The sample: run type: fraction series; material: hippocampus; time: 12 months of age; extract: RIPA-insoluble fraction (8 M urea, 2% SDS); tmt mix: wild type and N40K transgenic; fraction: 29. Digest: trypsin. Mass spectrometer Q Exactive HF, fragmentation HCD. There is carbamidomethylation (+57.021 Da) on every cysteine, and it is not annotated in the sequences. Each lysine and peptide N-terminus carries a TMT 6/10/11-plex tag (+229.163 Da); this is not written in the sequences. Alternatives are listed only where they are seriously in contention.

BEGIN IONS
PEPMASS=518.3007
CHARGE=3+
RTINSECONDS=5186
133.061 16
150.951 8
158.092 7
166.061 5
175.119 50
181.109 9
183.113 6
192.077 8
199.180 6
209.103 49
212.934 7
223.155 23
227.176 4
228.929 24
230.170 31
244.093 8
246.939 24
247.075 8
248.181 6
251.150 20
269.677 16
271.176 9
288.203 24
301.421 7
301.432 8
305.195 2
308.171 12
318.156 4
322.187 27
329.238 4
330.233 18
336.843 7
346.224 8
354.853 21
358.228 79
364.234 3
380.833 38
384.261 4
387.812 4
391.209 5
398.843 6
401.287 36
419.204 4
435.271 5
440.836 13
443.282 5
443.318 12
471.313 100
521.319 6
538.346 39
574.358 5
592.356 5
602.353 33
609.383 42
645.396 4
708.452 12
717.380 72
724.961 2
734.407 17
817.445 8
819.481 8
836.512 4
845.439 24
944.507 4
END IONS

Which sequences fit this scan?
{"QLMDQVAHILR": "firm"}

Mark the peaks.
y1-NH3	158.092
y1	175.119
int AH-CO	181.109
int IL-CO	199.180
int AH	209.103
int HI-CO	223.155
int IL	227.176
tag ion	230.170
int DQ	244.093
int MD	247.075
int HI	251.150
y4^2	269.677
y2-NH3	271.176
y2	288.203
y5^2	305.195
int VAH	308.171
int AHI	322.187
a1	330.233
b1	358.228
int HIL	364.234
y3-NH3	384.261
y3	401.287
int AHIL	435.271
a2	443.318
b2	471.313
y4-NH3	521.319
y4	538.346
a3	574.358
y5-NH3	592.356
b3	602.353
y5	609.383
y6	708.452
b4	717.380
a5	817.445
y7-NH3	819.481
y7	836.512
b5	845.439
b6	944.507

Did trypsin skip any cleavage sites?
Missed cleavages: none.